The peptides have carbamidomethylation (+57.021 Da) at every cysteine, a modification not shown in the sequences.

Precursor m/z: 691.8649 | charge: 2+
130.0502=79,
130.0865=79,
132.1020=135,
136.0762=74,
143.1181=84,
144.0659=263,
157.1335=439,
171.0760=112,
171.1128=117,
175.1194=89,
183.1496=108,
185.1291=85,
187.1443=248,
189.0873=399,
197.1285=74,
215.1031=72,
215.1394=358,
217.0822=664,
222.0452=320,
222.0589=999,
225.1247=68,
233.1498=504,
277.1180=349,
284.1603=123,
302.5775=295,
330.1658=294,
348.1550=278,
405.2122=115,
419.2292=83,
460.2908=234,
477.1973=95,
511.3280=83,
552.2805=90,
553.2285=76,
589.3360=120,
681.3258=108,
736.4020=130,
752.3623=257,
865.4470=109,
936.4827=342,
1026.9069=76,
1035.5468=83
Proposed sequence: AIKFEFEAVDTI [99%]
PTMs: none
Theoretical neutral mass: 1381.7129 Da
Precursor mass error: +1.7 ppm
Share of listed intensity explained: 40%
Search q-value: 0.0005
Residues the ladder does not order: A1-I2, K3-F4
Peak labels: 132.1020 -> y1, 157.1335 -> a2, 185.1291 -> b2, 215.1394 -> y2-H2O, 233.1498 -> y2, 330.1658 -> y3-H2O, 348.1550 -> int(FEA), 405.2122 -> int(KFE), 460.2908 -> b4, 477.1973 -> int(EFEA), 552.2805 -> int(KFEF), 553.2285 -> int(FEFE), 589.3360 -> b5, 736.4020 -> b6, 865.4470 -> b7, 936.4827 -> b8, 1035.5468 -> b9

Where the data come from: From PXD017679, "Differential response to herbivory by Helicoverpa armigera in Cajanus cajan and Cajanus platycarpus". Source species: Cajanus cajan. Sample conditions: material: leaf. Digestion: trypsin. Instrument | Q Exactive HF.